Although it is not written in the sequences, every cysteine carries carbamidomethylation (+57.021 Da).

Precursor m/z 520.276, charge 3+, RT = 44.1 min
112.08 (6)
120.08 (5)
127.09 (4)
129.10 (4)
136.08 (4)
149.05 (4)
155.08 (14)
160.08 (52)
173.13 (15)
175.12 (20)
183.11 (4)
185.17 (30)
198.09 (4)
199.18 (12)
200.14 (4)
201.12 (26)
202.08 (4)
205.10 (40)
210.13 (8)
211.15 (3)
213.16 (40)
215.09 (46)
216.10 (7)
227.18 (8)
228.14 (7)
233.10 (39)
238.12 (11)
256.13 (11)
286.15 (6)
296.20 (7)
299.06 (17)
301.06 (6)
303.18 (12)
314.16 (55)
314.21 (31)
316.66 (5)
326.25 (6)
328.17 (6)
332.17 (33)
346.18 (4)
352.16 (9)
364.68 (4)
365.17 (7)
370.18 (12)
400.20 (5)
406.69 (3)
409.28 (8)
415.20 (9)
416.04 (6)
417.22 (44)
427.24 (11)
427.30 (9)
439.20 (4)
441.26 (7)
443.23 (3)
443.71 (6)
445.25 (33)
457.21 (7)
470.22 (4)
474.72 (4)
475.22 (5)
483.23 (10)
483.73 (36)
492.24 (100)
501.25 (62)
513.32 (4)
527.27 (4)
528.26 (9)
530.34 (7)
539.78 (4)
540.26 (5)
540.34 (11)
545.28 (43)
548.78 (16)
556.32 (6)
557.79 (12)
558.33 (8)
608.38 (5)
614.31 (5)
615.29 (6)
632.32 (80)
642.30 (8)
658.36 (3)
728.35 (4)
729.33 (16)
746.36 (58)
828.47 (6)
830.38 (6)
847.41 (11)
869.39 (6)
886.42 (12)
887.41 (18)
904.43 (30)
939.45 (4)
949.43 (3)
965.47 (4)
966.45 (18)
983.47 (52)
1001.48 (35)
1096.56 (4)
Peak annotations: y1+ +R = 175.12, y2+ +Q = 303.18, y4+ +QN = 545.28, y5+ +S = 632.32, y5++ = 316.66, y6+ +N = 746.36, y7+ +T = 847.41, y8+ +G = 904.43, y9+ +P = 1001.48, y9++ = 501.25, y10++ +L = 557.79, b2+ +MT = 233.10, b3+ +V = 332.17, b4+ +I = 445.25, b5+ +L = 558.33, y2-NH3+ = 286.15, y3-NH3+ = 400.20, y4-H2O+ = 527.27, y4-NH3+ = 528.26, y5-H2O+ = 614.31, y5-NH3+ = 615.29, y6-H2O+ = 728.35, y6-NH3+ = 729.33, y6-H2O++ = 364.68, y6-NH3++ = 365.17, y7-NH3+ = 830.38, y7-H2O++ = 415.20, y8-H2O+ = 886.42, y8-NH3+ = 887.41, y8-H2O++ = 443.71, y9-H2O+ = 983.47, y9-H2O++ = 492.24, y10-H2O+ = 1096.56, y10-H2O++ = 548.78, b2-H2O+ = 215.09, b3-H2O+ = 314.16, b4-H2O+ = 427.24, a2+ = 205.10, a5+ = 530.34, internal PG-CO = 127.09, internal PG = 155.08, internal TV-CO = 173.13, internal TV-H2O = 183.11, internal VI-CO = 185.17, internal IL-CO = 199.18, internal TV = 201.12, internal NS = 202.08, internal LP = 211.15, internal VI = 213.16, internal IL = 227.18, internal PGT-H2O = 238.12, internal PGT = 256.13, internal TVI-H2O = 296.20, internal TVI = 314.21, internal VIL = 326.25, internal PGTN = 370.18, internal TVIL = 427.30, internal PGTNS = 457.21
Interpretation: MTVILPGTNSQNQR
Confidence: 99%
Mods: none
Neutral mass: 1557.806 Da

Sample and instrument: Sample species: Homo sapiens. Enzymatic digestion was performed using trypsin. Ion dissociation was performed by HCD.